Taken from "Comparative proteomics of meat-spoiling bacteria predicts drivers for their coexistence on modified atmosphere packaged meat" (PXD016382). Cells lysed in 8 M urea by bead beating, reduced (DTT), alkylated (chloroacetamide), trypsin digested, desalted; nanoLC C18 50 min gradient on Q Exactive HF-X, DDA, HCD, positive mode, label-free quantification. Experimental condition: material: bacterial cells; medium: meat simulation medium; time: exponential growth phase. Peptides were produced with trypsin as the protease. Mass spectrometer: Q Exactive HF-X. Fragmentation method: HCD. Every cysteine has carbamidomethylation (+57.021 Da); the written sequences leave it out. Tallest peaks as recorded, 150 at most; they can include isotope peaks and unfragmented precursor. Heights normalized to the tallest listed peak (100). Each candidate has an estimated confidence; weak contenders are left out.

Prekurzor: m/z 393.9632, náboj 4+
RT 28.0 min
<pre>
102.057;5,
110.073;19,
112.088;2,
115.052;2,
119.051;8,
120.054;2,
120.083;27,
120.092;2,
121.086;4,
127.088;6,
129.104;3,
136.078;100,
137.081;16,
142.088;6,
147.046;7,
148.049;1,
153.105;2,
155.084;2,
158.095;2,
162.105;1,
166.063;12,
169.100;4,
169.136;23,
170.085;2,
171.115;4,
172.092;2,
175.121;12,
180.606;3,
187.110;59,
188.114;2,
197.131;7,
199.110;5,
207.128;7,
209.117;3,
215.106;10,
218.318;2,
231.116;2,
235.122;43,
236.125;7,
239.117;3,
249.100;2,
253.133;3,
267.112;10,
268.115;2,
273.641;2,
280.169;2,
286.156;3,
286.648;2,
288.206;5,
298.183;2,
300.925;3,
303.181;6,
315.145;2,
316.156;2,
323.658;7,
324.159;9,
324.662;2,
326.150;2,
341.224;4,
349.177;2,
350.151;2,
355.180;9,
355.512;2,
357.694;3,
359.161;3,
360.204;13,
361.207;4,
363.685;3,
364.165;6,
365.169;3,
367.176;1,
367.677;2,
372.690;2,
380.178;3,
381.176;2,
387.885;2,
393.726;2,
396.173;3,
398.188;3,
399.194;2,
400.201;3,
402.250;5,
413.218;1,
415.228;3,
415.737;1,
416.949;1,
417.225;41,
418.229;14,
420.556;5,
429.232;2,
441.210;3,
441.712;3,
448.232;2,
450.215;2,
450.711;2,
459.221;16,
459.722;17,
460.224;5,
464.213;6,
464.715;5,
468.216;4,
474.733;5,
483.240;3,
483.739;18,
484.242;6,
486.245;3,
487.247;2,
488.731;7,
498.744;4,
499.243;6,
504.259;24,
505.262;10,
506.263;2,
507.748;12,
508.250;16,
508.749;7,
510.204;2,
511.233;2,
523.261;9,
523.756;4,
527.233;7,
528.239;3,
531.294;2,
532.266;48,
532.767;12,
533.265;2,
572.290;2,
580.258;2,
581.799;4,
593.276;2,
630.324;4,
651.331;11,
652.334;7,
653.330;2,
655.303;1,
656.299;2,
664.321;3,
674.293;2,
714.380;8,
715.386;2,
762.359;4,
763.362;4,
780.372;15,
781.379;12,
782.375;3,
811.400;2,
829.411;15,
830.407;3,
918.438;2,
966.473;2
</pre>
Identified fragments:
m/z 175.121: y1+
m/z 102.057: Imm-E
m/z 402.250: y3+
m/z 288.206: y2+
m/z 363.685: b7-H2O++
m/z 572.290: b5+
m/z 158.095: y1-NH3+
m/z 531.294: y4+
m/z 372.690: b7++
m/z 112.088: Imm-R-NH3
m/z 286.648: b5++
m/z 429.232: b8++
Proposed peptide: RGDKDTALANENIR
ID confidence: 90%
Other candidates: n/a
Precursor mass error: +14.0 ppm; Intensity explained: 4%; Backbone bonds with an ion: 7 of 13; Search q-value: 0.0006
Probably mixed in: YPHEFSGGQR, charge 3, m/z 393.19; its peaks: y2+ 303.181, y3+ 360.204, b3+ 398.188, y4+ 417.225, y5+ 504.259, b4+ 527.233, y6+ 651.331, y7+ 780.372